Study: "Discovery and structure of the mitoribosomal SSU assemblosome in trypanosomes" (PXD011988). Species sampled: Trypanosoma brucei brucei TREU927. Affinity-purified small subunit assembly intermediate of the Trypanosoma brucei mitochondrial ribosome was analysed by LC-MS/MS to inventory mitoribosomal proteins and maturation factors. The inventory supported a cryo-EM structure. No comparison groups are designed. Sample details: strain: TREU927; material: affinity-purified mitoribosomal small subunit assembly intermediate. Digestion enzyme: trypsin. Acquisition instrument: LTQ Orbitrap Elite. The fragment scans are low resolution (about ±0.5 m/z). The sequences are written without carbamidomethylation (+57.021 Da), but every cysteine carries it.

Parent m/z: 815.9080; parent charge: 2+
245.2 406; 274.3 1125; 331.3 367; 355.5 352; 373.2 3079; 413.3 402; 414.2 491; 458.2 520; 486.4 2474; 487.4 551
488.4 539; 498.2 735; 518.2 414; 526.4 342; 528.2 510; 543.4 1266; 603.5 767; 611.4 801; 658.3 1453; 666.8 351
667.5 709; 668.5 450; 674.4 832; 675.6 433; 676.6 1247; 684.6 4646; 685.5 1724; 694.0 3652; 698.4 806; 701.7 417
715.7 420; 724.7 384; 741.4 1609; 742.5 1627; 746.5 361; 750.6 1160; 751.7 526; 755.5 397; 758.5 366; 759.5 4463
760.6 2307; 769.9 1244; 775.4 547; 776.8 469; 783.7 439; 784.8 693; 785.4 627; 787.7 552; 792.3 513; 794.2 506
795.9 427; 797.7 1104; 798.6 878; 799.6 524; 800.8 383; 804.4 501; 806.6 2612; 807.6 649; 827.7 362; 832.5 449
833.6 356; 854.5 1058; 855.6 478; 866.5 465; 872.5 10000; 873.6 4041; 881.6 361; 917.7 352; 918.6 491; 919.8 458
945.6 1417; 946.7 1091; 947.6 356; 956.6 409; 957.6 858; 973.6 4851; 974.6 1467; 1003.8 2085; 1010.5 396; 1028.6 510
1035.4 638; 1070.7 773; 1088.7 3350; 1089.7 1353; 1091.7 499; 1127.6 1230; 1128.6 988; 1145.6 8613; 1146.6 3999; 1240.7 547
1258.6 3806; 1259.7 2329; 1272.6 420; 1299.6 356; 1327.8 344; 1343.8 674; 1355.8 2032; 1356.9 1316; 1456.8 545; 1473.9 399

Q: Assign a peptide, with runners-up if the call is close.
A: MLQLGDTPTADEALR 0.99

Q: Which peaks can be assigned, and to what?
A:
| m/z | ion |
|---|---|
| 245.2 | b2 |
| 373.2 | b3 |
| 458.2 | a4 |
| 486.4 | b4 |
| 526.4 | b5-NH3 |
| 543.4 | b5 |
| 603.5 | y5 |
| 658.3 | b6 |
| 674.4 | y6 |
| 694.0 | y13++ |
| 741.4 | b7-H2O |
| 750.6 | y14++ |
| 759.5 | b7 |
| 760.6 | b7 isotope |
| 775.4 | y7 |
| 854.5 | y8-H2O |
| 855.6 | y8-H2O isotope |
| 872.5 | y8 |
| 873.6 | y8 isotope |
| 956.6 | y9-NH3 |
| 957.6 | b9 |
| 973.6 | y9 |
| 974.6 | y9 isotope |
| 1010.5 | b10-H2O |
| 1028.6 | b10 |
| 1088.7 | y10 |
| 1089.7 | y10 isotope |
| 1127.6 | y11-H2O |
| 1128.6 | y11-H2O isotope |
| 1145.6 | y11 |
| 1146.6 | y11 isotope |
| 1240.7 | y12-H2O |
| 1258.6 | y12 |
| 1259.7 | y12 isotope |
| 1272.6 | b12 |
| 1343.8 | b13 |
| 1456.8 | b14 |

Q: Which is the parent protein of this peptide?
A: Enoyl-CoA delta isomerase 1, mitochondrial (Tb08.30P3.50, Q57V74), residues 256 to 270.

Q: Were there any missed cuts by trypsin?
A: None were missed.

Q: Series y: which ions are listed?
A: y5, y6, y7, y8, y9, y10, y11, y12, y13 and y14.